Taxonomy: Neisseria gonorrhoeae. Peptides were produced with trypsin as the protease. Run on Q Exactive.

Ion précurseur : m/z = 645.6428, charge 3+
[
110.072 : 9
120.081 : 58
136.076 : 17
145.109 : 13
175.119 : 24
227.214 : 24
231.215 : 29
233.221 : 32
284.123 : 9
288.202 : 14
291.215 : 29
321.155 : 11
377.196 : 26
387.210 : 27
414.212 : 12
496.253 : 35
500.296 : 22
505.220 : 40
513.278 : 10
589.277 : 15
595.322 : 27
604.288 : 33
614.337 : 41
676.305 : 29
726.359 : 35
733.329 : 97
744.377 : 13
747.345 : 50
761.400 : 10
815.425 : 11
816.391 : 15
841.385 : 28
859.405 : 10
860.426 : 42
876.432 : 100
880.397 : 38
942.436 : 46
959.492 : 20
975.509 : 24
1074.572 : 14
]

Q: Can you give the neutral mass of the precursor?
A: 1933.907 Da = 3 × (m/z − 1.00728).

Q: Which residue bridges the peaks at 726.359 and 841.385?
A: Taking the difference yields 115.026, in agreement with aspartate (D), residue mass 115.027.

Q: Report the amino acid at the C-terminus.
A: R = arginine.

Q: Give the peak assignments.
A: 175.119 y1+ +R, 496.253 y4+ +SAY, 595.322 y5+ +V, 726.359 y6+ +M, 841.385 y7+ +D, 942.436 y8+ +T, 505.220 b3+ +(itraq4)-AEC(cam), 604.288 b4+ +V, 733.329 b5+ +E, 880.397 b6+ +F, 321.155 y2-NH3+, 120.081 imm(F), 136.076 imm(Y), 145.109 tag ion

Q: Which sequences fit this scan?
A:
  (itraq4)-AEC(cam)VEFITDMVSAYR - 99%
Likely also present: (itraq4)-AGNLNFDVVIASPDAMR, 3+, precursor 645.34. Ions: 377.196 y3+, 387.210 b3+, 500.296 b4+, 589.277 y5+, 614.337 b5+, 676.305 y6+, 747.345 y7+, 860.426 y8+, 876.432 b7+, 959.492 y9+, 1074.572 b9+